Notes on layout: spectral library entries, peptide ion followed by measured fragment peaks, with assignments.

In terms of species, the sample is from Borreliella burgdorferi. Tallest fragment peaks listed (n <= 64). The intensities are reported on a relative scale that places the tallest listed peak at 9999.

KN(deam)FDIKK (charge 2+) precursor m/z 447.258
peak 84.044 735, peak 84.081 5292 immonium K-17, peak 84.084 253, peak 86.096 3991 immonium L/I, peak 87.055 889
peak 101.071 328, peak 101.107 324 a1, peak 102.055 439, peak 105.066 591, peak 110.071 1157
peak 115.050 377, peak 120.081 481 immonium F, peak 127.087 261, peak 129.102 9999 y1-18, peak 130.086 1440 y1-17
peak 136.076 2270, peak 147.113 1368 y1, peak 147.762 384, peak 147.781 856, peak 147.790 488
peak 147.798 262, peak 149.023 243, peak 157.060 374, peak 167.055 377, peak 171.076 242
peak 173.129 272, peak 175.119 1459, peak 178.210 704, peak 184.072 327, peak 200.139 473
peak 201.124 392, peak 202.082 456, peak 216.098 341, peak 226.119 608 b2-18, peak 230.078 312
peak 244.128 326 b2, peak 247.144 269, peak 271.177 386, peak 275.208 764 y2, peak 288.203 603
peak 292.166 400, peak 343.016 337, peak 343.162 381, peak 357.712 306, peak 359.029 397
peak 361.026 1603, peak 366.224 1249, peak 369.200 342, peak 375.235 803, peak 458.309 1532
peak 477.266 291, peak 486.267 255, peak 504.278 2149, peak 506.224 316 b4, peak 541.346 548
peak 574.286 335, peak 591.310 895, peak 603.347 6259, peak 605.345 419, peak 628.379 492
peak 690.382 250, peak 692.373 364, peak 731.443 890, peak 765.414 251 y6
P(correct): 0.99

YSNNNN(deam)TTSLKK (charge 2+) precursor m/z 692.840
peak 95.357 270, peak 101.107 333 immonium K, peak 102.370 274, peak 106.920 313, peak 110.590 282
peak 114.126 314, peak 129.102 3840 y1-18, peak 130.086 644 y1-17, peak 130.264 305, peak 132.077 397
peak 136.076 9999 immonium Y, peak 147.108 368, peak 147.113 2678 y1, peak 175.118 566, peak 178.086 795
peak 181.097 961, peak 201.099 549 internal-NN-28, peak 202.083 750 internal-SN, peak 203.166 389, peak 223.108 3454 a2
peak 229.094 879 internal-NN, peak 233.092 585 b2-18, peak 240.874 438, peak 242.186 774 internal-LK, peak 251.103 2658 b2
peak 275.208 2043 y2, peak 290.136 400 internal-TTS, peak 316.127 578 internal-SNN, peak 347.136 532 b3-18, peak 365.146 603 b3
peak 388.292 914 y3, peak 475.324 1063 y4, peak 479.189 582 b4, peak 510.772 671 y9^2, peak 559.280 712 y10-17^2
peak 567.793 1728 y10^2, peak 576.372 1700 y5, peak 593.789 546, peak 602.306 543 y11-18^2, peak 611.305 840 y11^2
peak 611.814 854 y11^2 M+1, peak 675.820 605, peak 677.421 6201 y6, peak 683.836 1144 parent-18^2, peak 684.329 1838 parent-17^2
peak 729.416 959, peak 760.386 531, peak 774.440 879 y7-18, peak 792.448 4355 y7, peak 889.466 1472 y8-17
peak 906.490 3877 y8, peak 968.797 484, peak 1003.506 1350 y9-17, peak 1020.535 3254 y9, peak 1047.331 513
peak 1100.521 823, peak 1103.172 466, peak 1117.552 1667 y10-17, peak 1134.577 2220 y10, peak 1181.466 543
peak 1186.567 598, peak 1204.587 1290 y11-17, peak 1221.610 1992 y11, peak 1232.594 501
P(correct): 0.99